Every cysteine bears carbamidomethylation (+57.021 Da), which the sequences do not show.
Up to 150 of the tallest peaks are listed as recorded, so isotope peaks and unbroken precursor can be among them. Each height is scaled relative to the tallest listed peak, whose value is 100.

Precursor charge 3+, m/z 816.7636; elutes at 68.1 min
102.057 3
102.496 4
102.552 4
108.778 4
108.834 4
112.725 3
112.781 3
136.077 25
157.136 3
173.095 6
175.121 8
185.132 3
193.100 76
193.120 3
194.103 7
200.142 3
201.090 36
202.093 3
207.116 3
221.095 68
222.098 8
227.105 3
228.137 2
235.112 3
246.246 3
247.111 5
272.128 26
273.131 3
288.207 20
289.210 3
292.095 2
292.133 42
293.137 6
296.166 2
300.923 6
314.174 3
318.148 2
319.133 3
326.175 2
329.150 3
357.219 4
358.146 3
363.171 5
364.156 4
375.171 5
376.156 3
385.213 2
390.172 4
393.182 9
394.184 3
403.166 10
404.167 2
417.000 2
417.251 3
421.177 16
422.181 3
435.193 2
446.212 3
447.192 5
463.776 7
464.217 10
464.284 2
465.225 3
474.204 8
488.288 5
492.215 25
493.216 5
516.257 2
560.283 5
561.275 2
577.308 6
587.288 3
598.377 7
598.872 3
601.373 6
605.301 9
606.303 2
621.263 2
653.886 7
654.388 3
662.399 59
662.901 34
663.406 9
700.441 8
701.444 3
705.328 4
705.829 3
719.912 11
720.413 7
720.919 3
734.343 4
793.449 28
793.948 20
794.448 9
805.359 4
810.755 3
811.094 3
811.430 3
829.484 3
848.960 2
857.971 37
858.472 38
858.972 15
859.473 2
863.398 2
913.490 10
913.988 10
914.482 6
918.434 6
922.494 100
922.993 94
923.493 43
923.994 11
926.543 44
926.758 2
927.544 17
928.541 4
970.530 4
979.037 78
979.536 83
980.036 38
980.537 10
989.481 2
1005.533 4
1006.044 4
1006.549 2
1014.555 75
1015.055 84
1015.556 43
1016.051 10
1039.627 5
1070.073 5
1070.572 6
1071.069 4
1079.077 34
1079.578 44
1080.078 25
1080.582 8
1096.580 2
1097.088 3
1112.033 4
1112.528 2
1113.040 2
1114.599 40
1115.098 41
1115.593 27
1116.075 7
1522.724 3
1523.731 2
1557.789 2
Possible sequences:
  GYAEAIEEFDQRLPEVLAELR | 99%
Modified residues: none
Calculated monoisotopic mass: 2447.2333 Da
Explained intensity: 92%
Bonds covered: 18 of 20
Species: Carnobacterium maltaromaticum
Measured neutral mass: 2447.269 Da
Residues whose order the peaks leave open: G1-Y2, Q11-R12
Matched peaks: y15^2+ (922.494), y15^2+ isotope (922.993), y17^2+ isotope (1015.055), y16^2+ isotope (979.536), y16^2+ (979.037), a2 (193.100), y17^2+ (1014.555), b2 (221.095), y11^2+ (662.399), y8 (926.543), y18^2+ isotope (1079.578), y17^2+ 2nd isotope (1015.556), y15^2+ 2nd isotope (923.493), b3 (292.133), y19^2+ isotope (1115.098), y19^2+ (1114.599), y14^2+ isotope (858.472), y16^2+ 2nd isotope (980.036), y14^2+ (857.971), int(AE) (201.090), y11^2+ isotope (662.901), y18^2+ (1079.077), y13^2+ (793.449), y19^2+ 2nd isotope (1115.593), int(AEA) (272.128), Imm-Y (136.077), y18^2+ 2nd isotope (1080.078), b5 (492.215), y2 (288.207), y13^2+ isotope (793.948), y8 isotope (927.544), b4 (421.177), y14^2+ 2nd isotope (858.972), y12^2+ (719.912), y15^2+ 3rd isotope (923.994), y15-18^2+ (913.490), y17^2+ 3rd isotope (1016.051), a5 (464.217), y15-18^2+ isotope (913.988), y16^2+ 3rd isotope (980.537), b4-18 (403.166), y13^2+ 2nd isotope (794.448), b6 (605.301), a4 (393.182), y11^2+ 2nd isotope (663.406), y6 (700.441), y1 (175.121), y18^2+ 3rd isotope (1080.582), b2 isotope (222.098), b5-18 (474.204), y8^2+ (463.776), a2 isotope (194.103), y12^2+ isotope (720.413), y11-17^2+ (653.886), a6 (577.308), y18-18^2+ isotope (1070.572), int(AE-28) (173.095), y5 (601.373), y15-18^2+ 2nd isotope (914.482), b3 isotope (293.137), y18-18^2+ (1070.073), b5 isotope (493.216), y4 (488.288), y9 (1039.627), b12^2+ (705.328), y8 2nd isotope (928.541), b7 (734.343), y18-18^2+ 2nd isotope (1071.069), y16-17^2+ (970.530), int(YAE) (364.156), int(YA) (235.112), p-18^3+ isotope (811.094), p-18^3+ (810.755), b12^2+ isotope (705.829), int(YA-28) (207.116), int(AI-28) (157.136), y12^2+ 2nd isotope (720.919), int(AEA) isotope (273.131), int(AI) (185.132), p-18^3+ 2nd isotope (811.430), a5 isotope (465.225), y2 isotope (289.210), int(PE) (227.105), y6 isotope (701.444), int(EAI) (314.174), int(AE) isotope (202.093), y11-17^2+ isotope (654.388), y7 (829.484), a4 isotope (394.184), y3 (417.251), b6-18 (587.288), b13 (1522.724), b4 isotope (422.181), Imm-E (102.057), b6 isotope (606.303), int(AEAI) (385.213), y14^2+ 3rd isotope (859.473), y14-18^2+ (848.960), int(EAI-18) (296.166), int(PEV) (326.175), int(YAEA) (435.193), b13 isotope (1523.731), b4-18 isotope (404.167), b8 (863.398)

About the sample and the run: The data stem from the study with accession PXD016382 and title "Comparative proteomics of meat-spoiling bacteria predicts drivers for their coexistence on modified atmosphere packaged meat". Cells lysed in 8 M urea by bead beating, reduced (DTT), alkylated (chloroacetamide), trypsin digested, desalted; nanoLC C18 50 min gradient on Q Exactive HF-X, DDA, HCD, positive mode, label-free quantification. Sample details: material: bacterial cells; medium: meat simulation medium; time: exponential growth phase. Proteolytic enzyme: trypsin. For these measurements the instrument was Q Exactive HF-X and fragmentation was done by HCD.